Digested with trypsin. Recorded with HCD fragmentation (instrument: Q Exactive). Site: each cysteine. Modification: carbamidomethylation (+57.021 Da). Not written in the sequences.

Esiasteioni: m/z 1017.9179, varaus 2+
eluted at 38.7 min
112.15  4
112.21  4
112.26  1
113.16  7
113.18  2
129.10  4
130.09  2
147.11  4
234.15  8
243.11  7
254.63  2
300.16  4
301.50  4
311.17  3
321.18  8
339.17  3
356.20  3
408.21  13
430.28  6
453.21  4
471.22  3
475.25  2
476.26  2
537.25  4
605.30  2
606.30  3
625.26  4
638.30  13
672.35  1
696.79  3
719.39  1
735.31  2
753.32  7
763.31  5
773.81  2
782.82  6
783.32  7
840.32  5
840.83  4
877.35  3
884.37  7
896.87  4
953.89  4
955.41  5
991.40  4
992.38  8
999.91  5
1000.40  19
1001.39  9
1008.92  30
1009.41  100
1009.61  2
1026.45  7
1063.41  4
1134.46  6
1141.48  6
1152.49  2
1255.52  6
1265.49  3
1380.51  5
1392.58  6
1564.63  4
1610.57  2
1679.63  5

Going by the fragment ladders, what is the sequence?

The precursor at m/z 1017.9179, charge 2+, has a neutral mass of 2033.821 Da.

y ladder from the C-terminus, baseline water + proton = 19.018:
y1 147.11: +128.09 = K
y2 234.15: +87.04 = S
y3 321.18: +87.03 = S
y4 408.21: +87.03 = S
y5 537.25: +129.04 = E
y6 638.30: +101.05 = T
y7 753.32: +115.02 = D
y8 884.37: +131.05 = M
y9 955.41: +71.04 = A
y10 1026.45: +71.04 = A
y11 1141.48: +115.03 = D
y12 1255.52: +114.04 = N
y13 1392.58: +137.06 = H
y15 1564.63: +172.05 = possibly D + G (order not shown)
From the end of the y ladder to the whole peptide (MH+): 470.20 = a gap that this step does not resolve

The b series goes from the N-terminus, and its starting value is a proton (1.007):
b2 243.11: +242.10 = possibly N + Q (order not shown)
b3 356.20: +113.09 = L/I
b4 471.22: +115.02 = D
b(n) 1009.41: +538.19 = a gap that this step does not resolve

Sequence with mass gaps: {242.10}LD{172.05}HNDAAMDTESSSK. Read L as L or I.

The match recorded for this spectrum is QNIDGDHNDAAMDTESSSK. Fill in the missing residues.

242.10 Da is QN, whose residues add up to 242.102.
172.05 Da is GD, whose residues add up to 172.048.
The whole peptide comes to 2033.823 Da, against 2033.821 measured.

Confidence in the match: high, 99%
Matched peaks: 129.10 -> y1-H2O | 130.09 -> y1-NH3 | 147.11 -> y1 | 234.15 -> y2 | 243.11 -> b2 | 321.18 -> y3 | 339.17 -> b3-NH3 | 356.20 -> b3 | 408.21 -> y4 | 453.21 -> b4-H2O | 471.22 -> b4 | 537.25 -> y5 | 625.26 -> b6-H2O | 638.30 -> y6 | 696.79 -> y13^2+ | 735.31 -> y7-H2O | 753.32 -> y7 | 763.31 -> b7-NH3 | 773.81 -> y15-H2O^2+ | 782.82 -> y15^2+ | 783.32 -> y15^2+ isotope | 840.32 -> y16^2+ | 877.35 -> b8-NH3 | 884.37 -> y8 | 896.87 -> y17^2+ | 953.89 -> y18^2+ | 955.41 -> y9 | 991.40 -> b9-H2O | 992.38 -> b9-NH3 | 1008.92 -> p-H2O^2+ | 1009.41 -> b9 | 1026.45 -> y10 | 1063.41 -> b10-NH3 | 1134.46 -> b11-NH3 | 1141.48 -> y11 | 1255.52 -> y12 | 1265.49 -> b12-NH3 | 1380.51 -> b13-NH3 | 1392.58 -> y13 | 1564.63 -> y15 | 1679.63 -> y16